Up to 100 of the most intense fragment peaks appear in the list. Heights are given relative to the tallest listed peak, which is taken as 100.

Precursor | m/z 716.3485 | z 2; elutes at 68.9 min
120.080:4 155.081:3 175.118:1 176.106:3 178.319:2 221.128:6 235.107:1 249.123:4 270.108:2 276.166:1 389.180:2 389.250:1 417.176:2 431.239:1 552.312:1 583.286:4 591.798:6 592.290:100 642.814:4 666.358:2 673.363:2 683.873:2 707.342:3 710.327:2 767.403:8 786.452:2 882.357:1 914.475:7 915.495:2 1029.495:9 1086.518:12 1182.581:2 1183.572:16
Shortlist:
  FTPGN[+0.9840]FTNYITR (99%)
Formula: C66H94N16O20
Calculated monoisotopic mass: 1430.6830 Da
Share of listed intensity explained: 88%
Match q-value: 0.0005
Precursor neutral mass: 1430.682 Da
Stretches of unproven order: none
Fragment ions:
y1: 175.118
y2: 276.166
y3: 389.250
y4: 552.312
y5: 666.358
y6: 767.403
y7: 914.475
y8: 1029.495
y9: 1086.518
y10: 1183.572
y10++: 592.290
y11++: 642.814
b2: 249.123
y10-H2O++: 583.286
a2: 221.128
p-H2O++: 707.342
internal PG: 155.081
internal PGN[+0.9840]: 270.108
internal PGN[+0.9840]F: 417.176
immonium F: 120.080

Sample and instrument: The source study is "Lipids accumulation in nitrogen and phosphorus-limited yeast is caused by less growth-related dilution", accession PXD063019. The study covers Yarrowia lipolytica and Rhodotorula toruloides. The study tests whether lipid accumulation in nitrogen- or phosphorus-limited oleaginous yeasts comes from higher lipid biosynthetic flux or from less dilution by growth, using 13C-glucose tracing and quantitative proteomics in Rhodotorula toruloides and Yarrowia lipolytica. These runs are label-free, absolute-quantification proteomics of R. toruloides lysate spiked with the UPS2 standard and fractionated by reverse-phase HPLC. Recorded for this sample: strain: IFO0880; material: cells; method: label-free data-dependent acquisition, Orbitrap Fusion Lumos. The protease here was trypsin. Ions fragmented via HCD.